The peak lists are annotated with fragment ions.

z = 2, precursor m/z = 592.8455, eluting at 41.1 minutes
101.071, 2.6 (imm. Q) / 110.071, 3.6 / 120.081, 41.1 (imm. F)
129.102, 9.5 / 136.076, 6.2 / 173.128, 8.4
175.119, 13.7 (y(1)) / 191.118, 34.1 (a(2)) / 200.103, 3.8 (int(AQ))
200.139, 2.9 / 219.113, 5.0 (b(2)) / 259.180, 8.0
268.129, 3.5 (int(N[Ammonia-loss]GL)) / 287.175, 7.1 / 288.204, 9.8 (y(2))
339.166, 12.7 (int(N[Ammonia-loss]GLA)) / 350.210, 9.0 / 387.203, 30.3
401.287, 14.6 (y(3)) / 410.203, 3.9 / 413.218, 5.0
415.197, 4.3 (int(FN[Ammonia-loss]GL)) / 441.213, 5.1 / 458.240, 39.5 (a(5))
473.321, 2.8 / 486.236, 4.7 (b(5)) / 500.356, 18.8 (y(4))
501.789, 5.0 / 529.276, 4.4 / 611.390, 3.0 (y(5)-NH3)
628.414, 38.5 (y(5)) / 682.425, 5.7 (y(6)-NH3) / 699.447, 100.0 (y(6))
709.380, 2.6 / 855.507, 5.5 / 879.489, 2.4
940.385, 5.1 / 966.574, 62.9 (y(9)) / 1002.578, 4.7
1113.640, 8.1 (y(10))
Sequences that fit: {"AFN[Ammonia-loss]GLAQVILR": 0.70}

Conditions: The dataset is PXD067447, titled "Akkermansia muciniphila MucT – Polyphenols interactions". This one is from Akkermansia muciniphila ATCC BAA-835. The digesting enzyme was trypsin. Run on Orbitrap Exploris 480, fragmented with HCD.